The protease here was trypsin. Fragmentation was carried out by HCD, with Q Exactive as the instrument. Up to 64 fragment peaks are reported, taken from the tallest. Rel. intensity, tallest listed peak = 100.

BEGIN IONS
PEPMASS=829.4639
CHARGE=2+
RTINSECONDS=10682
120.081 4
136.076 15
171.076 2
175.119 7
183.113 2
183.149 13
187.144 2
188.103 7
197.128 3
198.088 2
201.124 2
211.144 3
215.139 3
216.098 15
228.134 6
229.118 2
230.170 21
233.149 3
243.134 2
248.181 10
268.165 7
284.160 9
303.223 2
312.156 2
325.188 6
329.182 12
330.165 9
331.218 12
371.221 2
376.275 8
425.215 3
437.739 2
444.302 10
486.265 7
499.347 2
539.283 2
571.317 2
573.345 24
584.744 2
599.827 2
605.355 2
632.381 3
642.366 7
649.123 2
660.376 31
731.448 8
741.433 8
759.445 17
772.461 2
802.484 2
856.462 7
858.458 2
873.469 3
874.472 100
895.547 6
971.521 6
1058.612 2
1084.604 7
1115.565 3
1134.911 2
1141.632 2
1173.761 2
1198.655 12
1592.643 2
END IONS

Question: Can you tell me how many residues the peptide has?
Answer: 14 residues long.

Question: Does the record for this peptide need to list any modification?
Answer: Yes, specifically a TMT 6/10/11-plex tag on the N-terminus.

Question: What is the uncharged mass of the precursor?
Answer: 1656.913 Da; that is (m/z − 1.00728) times 2.

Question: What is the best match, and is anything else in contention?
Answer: [+229.1629]-TLESVDPLGGLNTI
ID confidence: near certain

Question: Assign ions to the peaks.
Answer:
183.149,int. PL-CO
188.103,int. NT-CO
198.088,int. NT-H2O
211.144,int. PL
215.139,y2-H2O
216.098,int. NT
228.134,int. LN
230.170,intact tag
233.149,y2
243.134,int. LE
268.165,int. PLG
303.223,a1
312.156,int. VDP
325.188,int. PLGG
329.182,y3-H2O
330.165,y3-NH3
331.218,b1
444.302,b2
573.345,b3
632.381,a4
642.366,b4-H2O
660.376,b4
731.448,a5
741.433,b5-H2O
759.445,b5
856.462,b6-H2O
874.472,b6
971.521,b7
1084.604,b8
1141.632,b9
1198.655,b10

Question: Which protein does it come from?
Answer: Dynamin-1-like protein (DNM1L, O00429), residues 377 to 390.

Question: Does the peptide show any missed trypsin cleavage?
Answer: None present.